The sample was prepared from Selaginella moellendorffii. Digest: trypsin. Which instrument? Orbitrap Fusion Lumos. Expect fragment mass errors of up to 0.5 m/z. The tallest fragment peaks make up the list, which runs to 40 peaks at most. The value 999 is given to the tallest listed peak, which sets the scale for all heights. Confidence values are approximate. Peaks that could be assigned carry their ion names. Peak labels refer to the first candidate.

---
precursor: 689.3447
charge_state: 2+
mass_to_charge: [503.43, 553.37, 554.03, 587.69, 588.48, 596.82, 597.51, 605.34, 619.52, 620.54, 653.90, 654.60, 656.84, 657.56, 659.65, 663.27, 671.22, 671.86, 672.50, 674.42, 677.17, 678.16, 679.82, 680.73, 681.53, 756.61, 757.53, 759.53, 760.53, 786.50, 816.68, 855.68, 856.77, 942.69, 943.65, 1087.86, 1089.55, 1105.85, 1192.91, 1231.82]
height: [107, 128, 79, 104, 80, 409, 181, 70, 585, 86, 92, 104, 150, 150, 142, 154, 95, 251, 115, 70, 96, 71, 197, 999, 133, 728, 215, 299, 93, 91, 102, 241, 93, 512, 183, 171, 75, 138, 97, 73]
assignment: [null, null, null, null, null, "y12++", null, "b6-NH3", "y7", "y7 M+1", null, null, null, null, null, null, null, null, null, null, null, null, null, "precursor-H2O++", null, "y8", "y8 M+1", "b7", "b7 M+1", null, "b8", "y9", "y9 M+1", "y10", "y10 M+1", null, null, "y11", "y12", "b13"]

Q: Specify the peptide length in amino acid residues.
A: Residue count: 14.

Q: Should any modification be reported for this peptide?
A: No, none.

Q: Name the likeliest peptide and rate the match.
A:
1. ANSYSVHGSALGSK | very strong

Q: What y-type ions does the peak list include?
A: y7, y8, y9, y10, y11 and y12.

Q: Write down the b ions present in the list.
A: b7, b8 and b13.

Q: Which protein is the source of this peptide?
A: transketolase (SELMODRAFT_161485, D8T6I4), residues 227 to 240; number of other genes with the same peptide: 1.